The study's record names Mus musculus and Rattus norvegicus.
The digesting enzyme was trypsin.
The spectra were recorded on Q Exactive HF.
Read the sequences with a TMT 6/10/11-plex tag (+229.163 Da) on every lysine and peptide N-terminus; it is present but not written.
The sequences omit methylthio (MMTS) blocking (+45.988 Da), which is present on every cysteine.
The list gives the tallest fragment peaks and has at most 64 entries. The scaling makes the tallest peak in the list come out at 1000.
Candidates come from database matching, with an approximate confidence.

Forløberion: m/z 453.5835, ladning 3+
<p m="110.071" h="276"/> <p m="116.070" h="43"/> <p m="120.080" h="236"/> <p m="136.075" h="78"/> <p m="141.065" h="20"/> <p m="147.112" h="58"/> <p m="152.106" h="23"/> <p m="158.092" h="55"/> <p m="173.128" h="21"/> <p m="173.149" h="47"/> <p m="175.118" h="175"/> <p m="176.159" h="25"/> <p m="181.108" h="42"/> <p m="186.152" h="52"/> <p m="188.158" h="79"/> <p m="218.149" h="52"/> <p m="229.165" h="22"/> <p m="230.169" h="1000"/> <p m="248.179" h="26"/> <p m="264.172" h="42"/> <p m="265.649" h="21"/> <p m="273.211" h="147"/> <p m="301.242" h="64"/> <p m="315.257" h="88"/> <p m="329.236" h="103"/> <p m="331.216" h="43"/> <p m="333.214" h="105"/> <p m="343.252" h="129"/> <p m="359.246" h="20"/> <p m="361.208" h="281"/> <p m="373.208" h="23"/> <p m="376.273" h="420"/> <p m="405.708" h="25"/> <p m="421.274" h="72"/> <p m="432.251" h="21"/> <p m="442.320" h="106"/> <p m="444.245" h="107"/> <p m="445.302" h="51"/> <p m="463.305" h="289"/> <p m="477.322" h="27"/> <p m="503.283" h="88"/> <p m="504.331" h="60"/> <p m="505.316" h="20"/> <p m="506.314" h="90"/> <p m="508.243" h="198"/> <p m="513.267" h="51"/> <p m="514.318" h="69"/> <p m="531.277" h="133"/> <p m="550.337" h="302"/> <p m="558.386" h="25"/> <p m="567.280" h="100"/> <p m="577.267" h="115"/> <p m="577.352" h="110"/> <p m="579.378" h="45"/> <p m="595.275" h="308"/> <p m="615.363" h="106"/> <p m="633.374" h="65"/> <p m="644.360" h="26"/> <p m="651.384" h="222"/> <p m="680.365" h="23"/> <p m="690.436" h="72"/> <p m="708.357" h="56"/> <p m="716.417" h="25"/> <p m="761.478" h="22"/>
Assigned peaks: 376.273 is y1; 463.305 is y2; 550.337 is y3; 651.384 is y4; 361.208 is b1; 508.243 is b2; 595.275 is b3; 708.357 is b4; 359.246 is y1-NH3; 633.374 is y4-H2O; 444.245 is b2-CH4SO; 531.277 is b3-CH4SO; 577.267 is b3-H2O; 644.360 is b4-CH4SO; 333.214 is a1; 567.280 is a3; 680.365 is a4; 432.251 is precursor-CH4SO 3+; 230.169 is intact tag
Candidate sequences:
* MM(+15.99)SLTSSK (prob. 98%)
Modified residues: oxidation on M2
Elemental formula: C51[13C]8H105N11[15N]2O18S2
Explained intensity: 55%
Bonds covered: 7 of 7
Neutral mass: 1357.729 Da
Residues the ladder does not order: none